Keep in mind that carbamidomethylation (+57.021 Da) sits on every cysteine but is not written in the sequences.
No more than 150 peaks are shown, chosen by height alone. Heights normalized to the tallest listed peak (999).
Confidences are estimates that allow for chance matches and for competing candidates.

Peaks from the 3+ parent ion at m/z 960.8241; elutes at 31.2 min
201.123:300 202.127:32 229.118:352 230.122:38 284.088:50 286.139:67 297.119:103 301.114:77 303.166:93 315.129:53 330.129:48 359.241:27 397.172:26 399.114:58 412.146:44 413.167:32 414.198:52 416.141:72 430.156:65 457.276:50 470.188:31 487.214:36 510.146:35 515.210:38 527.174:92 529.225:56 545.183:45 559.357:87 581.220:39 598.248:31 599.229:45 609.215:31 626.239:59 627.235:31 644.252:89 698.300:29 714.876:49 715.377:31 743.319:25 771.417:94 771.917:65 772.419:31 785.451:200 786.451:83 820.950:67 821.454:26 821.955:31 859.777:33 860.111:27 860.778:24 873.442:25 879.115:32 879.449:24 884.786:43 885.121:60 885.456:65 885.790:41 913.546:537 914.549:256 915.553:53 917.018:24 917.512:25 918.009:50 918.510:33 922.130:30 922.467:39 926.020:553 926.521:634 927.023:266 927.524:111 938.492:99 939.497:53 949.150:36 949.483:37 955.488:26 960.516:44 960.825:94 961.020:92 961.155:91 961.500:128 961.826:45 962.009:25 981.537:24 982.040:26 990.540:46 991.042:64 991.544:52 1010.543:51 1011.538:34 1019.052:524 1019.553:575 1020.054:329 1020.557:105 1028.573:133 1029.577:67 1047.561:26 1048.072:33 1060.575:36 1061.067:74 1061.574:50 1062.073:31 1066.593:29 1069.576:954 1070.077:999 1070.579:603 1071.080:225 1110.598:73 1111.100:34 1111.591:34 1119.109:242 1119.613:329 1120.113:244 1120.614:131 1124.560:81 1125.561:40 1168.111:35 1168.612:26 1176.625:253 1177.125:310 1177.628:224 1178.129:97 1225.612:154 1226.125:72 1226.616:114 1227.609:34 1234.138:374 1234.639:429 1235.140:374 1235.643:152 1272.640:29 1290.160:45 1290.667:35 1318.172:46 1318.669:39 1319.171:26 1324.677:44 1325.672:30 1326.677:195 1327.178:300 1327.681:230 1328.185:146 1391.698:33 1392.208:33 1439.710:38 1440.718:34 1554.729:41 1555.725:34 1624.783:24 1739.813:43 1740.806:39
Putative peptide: VEGQDDVTGEPLVIREDDKPETVLAR - 99%
Formula: C122H202N34O46; Error: -0.3 ppm; Matched intensity: 83%; Backbone bonds with an ion: 18 of 25; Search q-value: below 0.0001; Organism: Aliivibrio salmonicida; Observed mass: 2879.450 Da; Order not fixed by the main ion series: V1-E2, P11-L12, E16-D17, P20-E21, T22-V23, L24-R26
Assignments:
ion	m/z
y(3)+	359.241
y(5)+	559.357
y(7)+	785.451
y(8)+	913.546
y(8)++	457.276
y(9)+	1028.573
y(11)+	1272.640
y(12)++	714.876
y(13)++	771.417
y(14)++	820.950
y(16)++	926.020
y(17)++	990.540
y(18)++	1019.052
y(19)++	1069.576
y(20)++	1119.109
y(21)++	1176.625
y(22)++	1234.138
y(24)++	1326.677
y(24)+++	884.786
b(2)+	229.118
b(3)+	286.139
b(4)+	414.198
b(5)+	529.225
b(6)+	644.252
b(7)+	743.319
y(16)-H2O++	917.018
y(17)-H2O++	981.537
y(19)-H2O++	1060.575
y(19)-NH3++	1061.067
y(20)-NH3++	1110.598
y(21)-NH3++	1168.111
b(4)-NH3+	397.172
b(6)-H2O+	626.239
a(2)+	201.123
precursor+++	960.825
internal EGQ-H2O	297.119
internal GQD	301.114
internal EGQ	315.129
internal DDV	330.129
internal GQDD	416.141
internal EGQD	430.156
a(2)+ isotope	202.127
b(2)+ isotope	230.122
y(12)++ isotope	715.377
y(13)++ isotope	771.917
y(13)++ 2nd isotope	772.419
y(7)+ isotope	786.451
y(14)++ isotope	821.454
y(14)++ 2nd isotope	821.955
y(24)+++ isotope	885.121
y(24)+++ 2nd isotope	885.456
y(24)+++ 3rd isotope	885.790
y(8)+ isotope	914.549
y(8)+ 2nd isotope	915.553
y(16)-H2O++ isotope	917.512
y(16)-H2O++ 2nd isotope	918.009
y(16)-H2O++ 3rd isotope	918.510
y(16)++ isotope	926.521
y(16)++ 2nd isotope	927.023
y(16)++ 3rd isotope	927.524
precursor+++ isotope	961.155
y(17)-H2O++ isotope	982.040
y(17)++ isotope	991.042
y(17)++ 2nd isotope	991.544
y(18)++ isotope	1019.553
y(18)++ 2nd isotope	1020.054
y(18)++ 3rd isotope	1020.557
y(9)+ isotope	1029.577
y(19)-NH3++ isotope	1061.574
y(19)-NH3++ 2nd isotope	1062.073
y(19)++ isotope	1070.077
y(19)++ 2nd isotope	1070.579
y(19)++ 3rd isotope	1071.080
y(20)-NH3++ isotope	1111.100
y(20)++ isotope	1119.613
y(20)++ 2nd isotope	1120.113
y(20)++ 3rd isotope	1120.614
y(21)-NH3++ isotope	1168.612
y(21)++ isotope	1177.125
y(21)++ 2nd isotope	1177.628
y(21)++ 3rd isotope	1178.129
y(22)++ isotope	1234.639
y(22)++ 2nd isotope	1235.140
y(22)++ 3rd isotope	1235.643
y(24)++ isotope	1327.178
y(24)++ 2nd isotope	1327.681
y(24)++ 3rd isotope	1328.185

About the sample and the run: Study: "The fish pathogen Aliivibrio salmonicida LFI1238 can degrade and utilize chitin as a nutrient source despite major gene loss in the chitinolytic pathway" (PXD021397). The sample material stems from Aliivibrio salmonicida LFI1238. The peptides come from proteins digested with trypsin. Instrument and fragmentation method: Q Exactive, HCD.